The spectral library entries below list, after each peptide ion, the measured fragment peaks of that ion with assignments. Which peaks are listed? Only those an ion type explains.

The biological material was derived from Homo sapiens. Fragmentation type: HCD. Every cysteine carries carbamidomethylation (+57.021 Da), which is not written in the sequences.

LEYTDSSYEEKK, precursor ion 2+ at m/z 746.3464
129.1020 = 51% (y1-18), 130.0865 = 12% (y1-17), 136.0754 = 91% (Y immonium), 147.1127 = 26% (y1), 215.1385 = 100% (a2), 217.0819 = 7% (int TD),
237.1233 = 18% (int YT-28), 240.1334 = 26% (int EK-18), 243.1334 = 92% (b2), 258.1453 = 14% (int EK), 265.1178 = 24% (int YT), 275.2076 = 24% (y2),
380.1467 = 10% (int YTD), 386.2408 = 12% (y3-18), 404.2497 = 21% (y3), 422.1552 = 11% (int YEE), 467.1776 = 13% (int YTDS), 509.1891 = 6% (int EYTD),
533.2940 = 11% (y4), 543.7521 = 12% (y9^2), 696.3555 = 11% (y5), 783.3908 = 19% (y6), 870.4199 = 34% (y7), 985.4442 = 44% (y8),
1086.4946 = 69% (y9), 1249.5514 = 51% (y10), 1378.5995 = 8% (y11)
Confidence: almost certain